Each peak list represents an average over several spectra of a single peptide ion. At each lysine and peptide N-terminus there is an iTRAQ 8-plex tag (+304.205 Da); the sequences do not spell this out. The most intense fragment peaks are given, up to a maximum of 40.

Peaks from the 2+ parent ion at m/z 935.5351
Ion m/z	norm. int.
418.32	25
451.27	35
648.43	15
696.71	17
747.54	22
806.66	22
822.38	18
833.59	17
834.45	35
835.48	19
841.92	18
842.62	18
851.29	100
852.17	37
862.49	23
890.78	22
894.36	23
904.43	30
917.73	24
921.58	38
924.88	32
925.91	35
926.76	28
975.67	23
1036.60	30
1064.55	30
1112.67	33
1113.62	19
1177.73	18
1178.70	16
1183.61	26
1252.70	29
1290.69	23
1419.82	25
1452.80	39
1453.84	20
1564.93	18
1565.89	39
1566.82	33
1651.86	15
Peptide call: LTVTDDDIIEK, almost certain, 99%
Matched intensity: 37%; Bond coverage: 8 of 10; Source protein: Ubiquitin-activating enzyme E1 1 (UBA1, P93028); Residues: 524-534
Peak annotations: 1452.80 = y10 | 921.58 = y5 | 451.27 = y1 | 834.45 = b5 | 1064.55 = b7 | 1036.60 = y6 | 1252.70 = y8 | 1419.82 = b10 | 418.32 = b1 | 1290.69 = b9 | 806.66 = y4 | 1453.84 = y10 isotope | 835.48 = b5 isotope | 1177.73 = b8 | 1178.70 = b8 isotope

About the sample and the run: This sample is of Arabidopsis thaliana origin. MS2 fragmentation method: CID. The fragment scans are low resolution (about ±0.5 m/z).